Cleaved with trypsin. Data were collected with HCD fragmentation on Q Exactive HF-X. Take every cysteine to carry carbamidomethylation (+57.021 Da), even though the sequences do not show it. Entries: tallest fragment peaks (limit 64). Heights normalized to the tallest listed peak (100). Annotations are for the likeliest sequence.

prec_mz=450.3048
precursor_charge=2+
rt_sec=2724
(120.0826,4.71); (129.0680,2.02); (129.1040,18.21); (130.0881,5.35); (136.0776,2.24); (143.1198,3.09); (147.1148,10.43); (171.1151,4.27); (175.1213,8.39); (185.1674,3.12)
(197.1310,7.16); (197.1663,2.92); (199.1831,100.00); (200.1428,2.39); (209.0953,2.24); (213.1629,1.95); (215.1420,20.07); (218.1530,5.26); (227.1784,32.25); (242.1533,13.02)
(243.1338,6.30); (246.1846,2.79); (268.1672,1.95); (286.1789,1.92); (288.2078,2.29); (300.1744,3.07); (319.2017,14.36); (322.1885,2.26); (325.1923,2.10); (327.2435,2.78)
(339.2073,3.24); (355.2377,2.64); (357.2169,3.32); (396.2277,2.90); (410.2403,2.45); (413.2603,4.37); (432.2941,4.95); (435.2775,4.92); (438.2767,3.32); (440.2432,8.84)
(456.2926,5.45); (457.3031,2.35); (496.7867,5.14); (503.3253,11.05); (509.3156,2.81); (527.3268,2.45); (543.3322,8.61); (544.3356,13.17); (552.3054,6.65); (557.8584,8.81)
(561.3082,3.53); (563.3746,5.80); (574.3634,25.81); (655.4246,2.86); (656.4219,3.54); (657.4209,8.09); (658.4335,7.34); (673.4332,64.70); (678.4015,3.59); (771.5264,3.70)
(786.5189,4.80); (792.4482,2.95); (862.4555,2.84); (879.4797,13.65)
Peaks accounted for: y1-18 at 129.1040 | y1-17 at 130.0881 | internal VA-28 at 143.1198 | y1 at 147.1148 | internal VA at 171.1151 | internal IV-28 at 185.1674 | internal LT-18 at 197.1310 | a2 at 199.1831 | y2-18 at 200.1428 | internal IV at 213.1629 | internal LT at 215.1420 | y2 at 218.1530 | b2 at 227.1784 | internal ALT-18 at 268.1672 | internal ALT at 286.1789 | y3 at 319.2017 | internal AALT at 357.2169 | y5 at 503.3253 | y6 at 574.3634 | y7-18 at 655.4246 | y7 at 673.4332 | y8 at 786.5189
What it could be:
#1 LIVAALTAK	99%
Mods: none
Calculated monoisotopic mass: 898.5852 Da
Error: +11.0 ppm
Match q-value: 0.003
Residues the ladder does not order: A5-L6
Probably co-isolated: AGLLSAPLR, 2+, precursor 449.29. Ions: b2 at 129.0680 | y1 at 175.1213 | b3 at 242.1533 | y2 at 288.2078 | b4 at 355.2377 | y5 at 543.3322 | y6 at 656.4219